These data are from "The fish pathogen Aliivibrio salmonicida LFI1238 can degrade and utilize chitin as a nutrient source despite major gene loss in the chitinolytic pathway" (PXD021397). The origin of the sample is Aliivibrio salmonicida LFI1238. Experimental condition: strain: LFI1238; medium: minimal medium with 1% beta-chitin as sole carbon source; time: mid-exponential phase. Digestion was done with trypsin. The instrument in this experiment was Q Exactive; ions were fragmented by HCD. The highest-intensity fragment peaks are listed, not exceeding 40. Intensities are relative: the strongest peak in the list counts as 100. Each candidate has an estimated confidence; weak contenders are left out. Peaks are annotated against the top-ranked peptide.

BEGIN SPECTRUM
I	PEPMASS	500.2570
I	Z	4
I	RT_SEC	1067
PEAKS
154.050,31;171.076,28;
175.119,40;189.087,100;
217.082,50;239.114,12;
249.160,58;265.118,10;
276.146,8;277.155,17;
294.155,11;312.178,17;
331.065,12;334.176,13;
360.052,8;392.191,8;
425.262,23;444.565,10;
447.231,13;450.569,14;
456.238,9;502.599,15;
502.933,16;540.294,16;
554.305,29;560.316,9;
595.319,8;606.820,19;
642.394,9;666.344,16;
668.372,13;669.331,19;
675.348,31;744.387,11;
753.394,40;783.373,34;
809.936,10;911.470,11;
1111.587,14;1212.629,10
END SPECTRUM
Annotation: 189.087 [a2], 249.160 [int. YL-CO], 217.082 [b2], 175.119 [y1], 753.394 [y13++], 783.373 [y6], 675.348 [y11++], 554.305 [y4], 425.262 [y3], 669.331 [y5], 606.820 [y10++], 277.155 [int. YL], 312.178 [y2], 540.294 [y14+++], 666.344 [y11-H2O++], 502.933 [y13+++ isotope], 502.599 [y13+++], 450.569 [y11+++], 1111.587 [y9], 447.231 [y7-H2O++], 334.176 [int. YLG], 239.114 [int. HT], 294.155 [int. GVH], 744.387 [y13-H2O++], 911.470 [y7], 809.936 [y14++], 1212.629 [y10], 456.238 [y7++], 392.191 [y6++]
Assignment: SEYLGVHTSLKNDEIHR
Confidence in the match: high, 99%
Calculated monoisotopic mass: 1996.9967 Da; Bond coverage: 13 of 16; Protein: 2-isopropylmalate synthase (leuA, B6ELK0); Position in protein: 252-268; Protein's organism: Aliivibrio salmonicida